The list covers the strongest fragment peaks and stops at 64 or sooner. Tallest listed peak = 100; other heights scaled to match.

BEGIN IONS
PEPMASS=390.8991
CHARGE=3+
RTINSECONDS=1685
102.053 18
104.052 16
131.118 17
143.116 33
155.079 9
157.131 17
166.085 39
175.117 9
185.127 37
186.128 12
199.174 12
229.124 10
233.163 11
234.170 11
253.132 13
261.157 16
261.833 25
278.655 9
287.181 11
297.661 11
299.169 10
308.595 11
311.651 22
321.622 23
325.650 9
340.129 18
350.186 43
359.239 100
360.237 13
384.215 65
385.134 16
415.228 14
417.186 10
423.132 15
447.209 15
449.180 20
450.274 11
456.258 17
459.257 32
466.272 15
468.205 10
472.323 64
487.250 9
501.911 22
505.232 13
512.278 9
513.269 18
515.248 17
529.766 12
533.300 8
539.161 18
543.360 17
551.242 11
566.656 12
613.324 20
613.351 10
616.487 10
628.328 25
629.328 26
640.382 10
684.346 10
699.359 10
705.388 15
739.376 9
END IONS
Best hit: IALTDNALIAR - 99%
Mass error: -1.2 ppm | Explained intensity: 25% | Bonds covered: 5 of 10 | Protein: Large ribosomal subunit protein uL30 (RPL7, P18124) | Position in protein: 167-177 | Protein's organism: Homo sapiens
Ions assigned: 175.117 y1 | 359.239 y3 | 472.323 y4 | 543.360 y5 | 185.127 b2 | 628.328 b6 | 699.359 b7 | 640.382 y6-NH3 | 157.131 a2 | 299.169 int. NAL

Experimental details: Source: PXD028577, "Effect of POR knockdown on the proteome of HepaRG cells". The sample was obtained from Homo sapiens. The sample: strain: HepaRG; material: differentiated HepaRG cells. Protein digestion was performed with trypsin. Instrument used: 6550 iFunnel Q-TOF LC/MS.